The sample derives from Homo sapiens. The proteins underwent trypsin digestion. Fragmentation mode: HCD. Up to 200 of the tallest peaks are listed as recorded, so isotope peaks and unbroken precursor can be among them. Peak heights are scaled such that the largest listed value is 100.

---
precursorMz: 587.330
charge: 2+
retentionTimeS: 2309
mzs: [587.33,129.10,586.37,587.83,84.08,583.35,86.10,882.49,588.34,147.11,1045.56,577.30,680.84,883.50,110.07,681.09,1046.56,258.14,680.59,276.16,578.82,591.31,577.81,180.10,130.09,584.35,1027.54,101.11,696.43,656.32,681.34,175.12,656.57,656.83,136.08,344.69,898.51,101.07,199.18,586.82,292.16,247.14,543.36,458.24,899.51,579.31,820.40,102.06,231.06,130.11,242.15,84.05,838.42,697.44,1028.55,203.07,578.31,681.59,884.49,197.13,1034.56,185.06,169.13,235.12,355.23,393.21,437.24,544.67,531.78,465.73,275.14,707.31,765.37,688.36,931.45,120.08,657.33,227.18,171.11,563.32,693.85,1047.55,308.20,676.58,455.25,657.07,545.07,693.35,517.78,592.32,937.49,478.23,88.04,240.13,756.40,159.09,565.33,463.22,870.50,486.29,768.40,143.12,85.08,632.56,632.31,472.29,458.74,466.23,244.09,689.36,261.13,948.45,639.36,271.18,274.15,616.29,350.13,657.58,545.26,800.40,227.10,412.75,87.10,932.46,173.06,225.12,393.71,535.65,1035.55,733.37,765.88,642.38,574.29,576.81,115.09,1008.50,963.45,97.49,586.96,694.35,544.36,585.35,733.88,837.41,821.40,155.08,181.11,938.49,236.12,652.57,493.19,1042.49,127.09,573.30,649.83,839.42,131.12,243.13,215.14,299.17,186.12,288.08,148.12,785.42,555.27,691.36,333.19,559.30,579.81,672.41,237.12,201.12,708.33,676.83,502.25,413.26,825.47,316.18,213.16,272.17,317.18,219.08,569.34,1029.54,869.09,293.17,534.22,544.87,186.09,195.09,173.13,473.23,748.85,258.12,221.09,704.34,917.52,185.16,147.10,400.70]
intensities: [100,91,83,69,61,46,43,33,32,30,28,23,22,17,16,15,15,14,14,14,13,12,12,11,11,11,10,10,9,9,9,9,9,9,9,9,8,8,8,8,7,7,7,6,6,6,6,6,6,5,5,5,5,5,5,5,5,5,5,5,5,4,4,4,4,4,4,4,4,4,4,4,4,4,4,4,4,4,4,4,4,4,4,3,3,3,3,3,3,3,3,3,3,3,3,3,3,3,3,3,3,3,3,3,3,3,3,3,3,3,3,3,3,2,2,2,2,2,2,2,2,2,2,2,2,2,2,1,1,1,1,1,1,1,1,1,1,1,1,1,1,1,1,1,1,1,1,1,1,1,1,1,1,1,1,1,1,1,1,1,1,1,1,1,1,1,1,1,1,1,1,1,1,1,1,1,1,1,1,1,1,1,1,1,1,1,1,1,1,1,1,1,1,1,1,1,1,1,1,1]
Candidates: {"KYGELPPIEK": "99%"}
PTMs: none | Elemental formula: C55H88N12O16 | Explained intensity: 51% | Backbone bonds with an ion: 9 of 9
Assignments: 84.05 [immonium E-H2O]; 84.08 [immonium K-NH3]; 85.08 [immonium K-NH3 M+1]; 86.10 [immonium L/I]; 87.10 [immonium L/I M+1]; 101.11 [a1]; 102.06 [immonium E]; 129.10 [y1-H2O]; 130.09 [y1-NH3]; 130.11 [y1-H2O M+1]; 136.08 [immonium Y]; 147.11 [y1]; 148.12 [y1 M+1]; 258.14 [y2-H2O]; 274.15 [b2-H2O]; 275.14 [b2-NH3]; 276.16 [y2]; 292.16 [b2]; 293.17 [b2 M+1]; 308.20 [LPP internal]; 344.69 [b6 2+]; 350.13 [YGE internal]; 393.21 [b7 2+]; 393.71 [b7 2+ M+1]; 437.24 [ELPP internal]; 463.22 [YGEL internal]; 478.23 [b4]; 486.29 [y4]; 563.32 [a5]; 565.33 [y5-H2O]; 573.30 [b5-H2O]; 574.29 [b5-NH3]; 578.82 [precursor-NH3 2+]; 583.35 [y5]; 584.35 [y5 M+1]; 585.35 [y5 M+2]; 587.33 [precursor 2+]; 591.31 [b5]; 592.32 [b5 M+1]; 688.36 [b6]; 696.43 [y6]; 697.44 [y6 M+1]; 768.40 [b7-NH3]; 785.42 [b7]; 825.47 [y7]; 882.49 [y8]; 883.50 [y8 M+1]; 898.51 [b8]; 899.51 [b8 M+1]; 1027.54 [b9]; 1028.55 [b9 M+1]; 1029.54 [b9 M+2]; 1045.56 [y9]; 1046.56 [y9 M+1]